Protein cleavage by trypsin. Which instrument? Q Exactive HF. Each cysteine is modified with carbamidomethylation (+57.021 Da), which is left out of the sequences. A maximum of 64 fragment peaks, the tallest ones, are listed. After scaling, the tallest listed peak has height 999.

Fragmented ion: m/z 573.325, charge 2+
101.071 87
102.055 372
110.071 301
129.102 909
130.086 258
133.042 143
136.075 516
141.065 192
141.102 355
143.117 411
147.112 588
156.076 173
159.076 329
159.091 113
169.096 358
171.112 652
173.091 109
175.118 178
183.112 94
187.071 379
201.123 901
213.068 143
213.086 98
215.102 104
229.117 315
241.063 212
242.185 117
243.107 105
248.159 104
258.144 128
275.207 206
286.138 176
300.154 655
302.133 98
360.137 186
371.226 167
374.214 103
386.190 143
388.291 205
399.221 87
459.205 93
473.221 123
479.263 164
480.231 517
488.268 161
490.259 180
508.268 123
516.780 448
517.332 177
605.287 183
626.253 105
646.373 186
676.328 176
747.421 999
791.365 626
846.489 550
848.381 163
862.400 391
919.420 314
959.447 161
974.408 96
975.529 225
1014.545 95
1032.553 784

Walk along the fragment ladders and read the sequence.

Precursor record: m/z 573.325 | charge 2+ | neutral mass 1144.635 Da.

y series from the C-terminal end, starting value H2O + H+ (19.018):
y1 147.112: +128.094 = K
y2 275.207: +128.095 = K
y3 388.291: +113.084 = L/I
y4 517.332: +129.041 = E
y5 646.373: +129.041 = E
y6 747.421: +101.048 = T
y7 846.489: +99.068 = V
y8 975.529: +129.040 = E
y9 1032.553: +57.024 = G
What remains between the final y ion and the whole peptide (MH+)? 113.09 = L/I

The b-ion series, read from the N-terminus, with a start of 1.007 (one proton):
b2 171.112: +170.105 = a gap that fits A + V, or G + L/I (order open)
b3 300.154: +129.042 = E
b4 399.221: +99.067 = V

The spectrum matches LGEVTEELKK, whose calculated mass is 1144.634 Da. The mass differences alone cannot distinguish L from I.

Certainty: firm, 99%
Ion assignments: 102.055 is Imm-E, 129.102 is y1-H2O, 130.086 is y1-NH3, 143.117 is a2, 147.112 is y1, 171.112 is b2, 275.207 is y2, 286.138 is internal-GEV, 300.154 is b3, 360.137 is internal-TEE, 371.226 is a4, 374.214 is y6 2+, 388.291 is y3, 399.221 is b4, 459.205 is internal-EVTE, 473.221 is internal-TEEL, 479.263 is y8-H2O 2+, 488.268 is y8 2+, 508.268 is y9-NH3 2+, 516.780 is y9 2+, 517.332 is y4, 646.373 is y5, 747.421 is y6, 846.489 is y7, 975.529 is y8, 1014.545 is y9-H2O, 1032.553 is y9